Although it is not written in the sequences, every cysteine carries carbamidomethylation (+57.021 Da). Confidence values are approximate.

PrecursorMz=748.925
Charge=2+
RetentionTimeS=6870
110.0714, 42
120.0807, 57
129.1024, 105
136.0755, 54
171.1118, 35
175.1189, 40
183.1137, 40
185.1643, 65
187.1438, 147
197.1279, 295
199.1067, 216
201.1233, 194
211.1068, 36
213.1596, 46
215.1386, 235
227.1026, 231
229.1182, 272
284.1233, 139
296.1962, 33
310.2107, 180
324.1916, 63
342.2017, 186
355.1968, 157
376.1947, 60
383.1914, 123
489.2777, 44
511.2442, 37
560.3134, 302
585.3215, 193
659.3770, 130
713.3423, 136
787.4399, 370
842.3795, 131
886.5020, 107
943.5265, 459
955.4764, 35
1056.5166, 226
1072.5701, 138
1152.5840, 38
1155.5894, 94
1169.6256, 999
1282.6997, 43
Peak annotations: int(VA) 171.1118 | y(1) 175.1189 | a(2) 187.1438 | b(2)-18 197.1279 | int(PE-28) 199.1067 | b(2) 215.1386 | int(PE) 227.1026 | int(PEG) 284.1233 | b(3)-18 310.2107 | y(3) 376.1947 | int(PEGV) 383.1914 | y(4) 489.2777 | y(5) 560.3134 | y(11)(2+) 585.3215 | y(6) 659.3770 | y(7) 787.4399 | y(8) 886.5020 | y(9) 943.5265 | y(10) 1072.5701 | y(11)-17 1152.5840 | y(11) 1169.6256 | y(12) 1282.6997
Best match: ITIPEGVQVAINSR
Confidence in the match: 99%
Formula: C65H113N19O21
Explained intensity: 69%
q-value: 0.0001
Source protein: 60S ribosomal protein L6, putative (PBANKA_1338300, A0A509AQA3)
Location: 10-23
Observed mass: 1495.835 Da
Residues whose order the peaks leave open: I1-T2, N12-S13

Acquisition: Protease used: trypsin. Measurements were performed with Q Exactive Plus as the instrument.